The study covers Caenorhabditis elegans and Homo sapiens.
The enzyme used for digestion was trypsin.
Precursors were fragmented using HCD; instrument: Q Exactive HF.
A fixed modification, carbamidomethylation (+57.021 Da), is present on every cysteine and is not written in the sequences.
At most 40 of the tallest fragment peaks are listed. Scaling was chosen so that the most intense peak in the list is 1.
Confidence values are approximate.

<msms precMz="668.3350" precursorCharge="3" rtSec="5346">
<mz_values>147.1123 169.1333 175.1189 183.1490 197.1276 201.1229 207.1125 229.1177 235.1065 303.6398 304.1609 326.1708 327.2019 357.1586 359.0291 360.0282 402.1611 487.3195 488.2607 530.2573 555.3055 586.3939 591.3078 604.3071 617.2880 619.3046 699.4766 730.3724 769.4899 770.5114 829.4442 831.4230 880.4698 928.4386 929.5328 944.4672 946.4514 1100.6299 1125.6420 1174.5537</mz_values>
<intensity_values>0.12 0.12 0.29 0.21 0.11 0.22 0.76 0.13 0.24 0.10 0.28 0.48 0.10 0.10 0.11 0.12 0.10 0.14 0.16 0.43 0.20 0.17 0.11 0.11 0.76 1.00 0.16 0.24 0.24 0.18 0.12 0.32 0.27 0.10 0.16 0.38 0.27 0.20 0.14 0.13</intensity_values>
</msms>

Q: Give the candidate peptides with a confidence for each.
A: RM[+15.9949]LAMPIDLDTLSPEER (confidence 0.90); alternatively RMLAM[+15.9949]PIDLDTLSPEER (confidence 0.05)
The fragments leave the site open.

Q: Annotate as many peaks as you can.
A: 175.1189 is y1, 201.1229 is internal LS, 229.1177 is internal ID, 304.1609 is y2, 326.1708 is internal PID, 488.2607 is b4, 530.2573 is y4, 555.3055 is b5-CH4SO, 591.3078 is a5, 617.2880 is y5, 619.3046 is b5, 730.3724 is y6, 829.4442 is b7, 831.4230 is y7, 880.4698 is b8-CH4SO, 928.4386 is y8-H2O, 944.4672 is b8, 946.4514 is y8, 1174.5537 is y10

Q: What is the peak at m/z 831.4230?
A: m/z 831.4230 is y7: the last 7 residues (TLSPEER), charge 1+.

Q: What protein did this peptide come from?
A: Large ribosomal subunit protein mL55 (MRPL55, Q7Z7F7, Homo sapiens), residues 73 to 89.

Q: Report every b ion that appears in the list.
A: b4, b5, b7 and b8.